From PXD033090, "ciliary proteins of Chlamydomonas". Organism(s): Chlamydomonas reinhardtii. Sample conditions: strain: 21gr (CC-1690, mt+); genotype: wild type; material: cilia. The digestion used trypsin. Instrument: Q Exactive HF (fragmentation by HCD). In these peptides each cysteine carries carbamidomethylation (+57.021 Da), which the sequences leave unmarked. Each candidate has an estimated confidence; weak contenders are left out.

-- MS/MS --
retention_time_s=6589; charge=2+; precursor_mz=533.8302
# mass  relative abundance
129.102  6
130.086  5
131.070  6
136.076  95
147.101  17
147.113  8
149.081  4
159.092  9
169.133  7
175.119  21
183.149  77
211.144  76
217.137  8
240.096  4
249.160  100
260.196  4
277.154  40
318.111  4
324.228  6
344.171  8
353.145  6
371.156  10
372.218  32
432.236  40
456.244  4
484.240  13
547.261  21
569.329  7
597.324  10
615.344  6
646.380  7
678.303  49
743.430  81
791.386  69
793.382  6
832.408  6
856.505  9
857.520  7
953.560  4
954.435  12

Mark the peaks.
y1 at 147.113; y2 at 260.196; y6 at 646.380; y7 at 743.430; y7²⁺ at 372.218; y8 at 856.505; y9 at 953.560; b2 at 211.144; b3 at 324.228; y1-H2O at 129.102; y1-NH3 at 130.086; a2 at 183.149; internal PGSE at 371.156; internal PGSEL at 484.240; internal PGSELL at 597.324

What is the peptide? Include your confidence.
1) LPLPGSELLK: near certain

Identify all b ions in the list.
b2 and b3.